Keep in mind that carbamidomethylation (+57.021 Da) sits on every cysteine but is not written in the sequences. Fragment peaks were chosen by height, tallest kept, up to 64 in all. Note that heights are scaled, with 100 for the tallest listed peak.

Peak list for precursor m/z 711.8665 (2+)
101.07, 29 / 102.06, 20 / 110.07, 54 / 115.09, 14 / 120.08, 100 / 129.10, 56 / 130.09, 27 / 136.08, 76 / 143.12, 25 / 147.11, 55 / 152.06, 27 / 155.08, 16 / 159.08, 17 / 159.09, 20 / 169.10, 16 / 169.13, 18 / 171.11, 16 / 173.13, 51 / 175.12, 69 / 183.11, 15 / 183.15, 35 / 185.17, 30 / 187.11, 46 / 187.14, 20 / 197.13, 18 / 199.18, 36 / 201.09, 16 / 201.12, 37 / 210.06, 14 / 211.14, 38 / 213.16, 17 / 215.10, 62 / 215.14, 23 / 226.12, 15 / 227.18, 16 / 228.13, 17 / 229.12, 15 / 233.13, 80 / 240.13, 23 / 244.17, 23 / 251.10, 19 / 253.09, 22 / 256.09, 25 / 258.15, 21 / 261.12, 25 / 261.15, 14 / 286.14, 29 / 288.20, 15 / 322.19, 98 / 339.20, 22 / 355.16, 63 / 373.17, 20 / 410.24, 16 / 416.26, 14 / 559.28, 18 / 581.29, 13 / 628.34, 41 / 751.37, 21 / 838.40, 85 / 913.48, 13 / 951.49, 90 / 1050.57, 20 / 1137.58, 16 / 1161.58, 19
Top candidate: VDASVLSSNLDFR, 99%
Mods: none | Mass error: +2.4 ppm | Bond coverage: 8 of 12 | Order taken from the database: V1-D2, S8-D11
Identified fragments:
- immonium F, 120.08
- y1, 175.12
- a2, 187.11
- b2, 215.10
- a3, 258.15
- b3, 286.14
- y2, 322.19
- b4-18, 355.16
- b4, 373.17
- y6, 751.37
- y7, 838.40
- y8, 951.49
- y9, 1050.57
- y10, 1137.58

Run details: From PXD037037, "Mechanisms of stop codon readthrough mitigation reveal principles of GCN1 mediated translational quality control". Organisms in this study: Caenorhabditis elegans and Homo sapiens. The sample was digested using trypsin. Instrument: Q Exactive HF (fragmentation by HCD).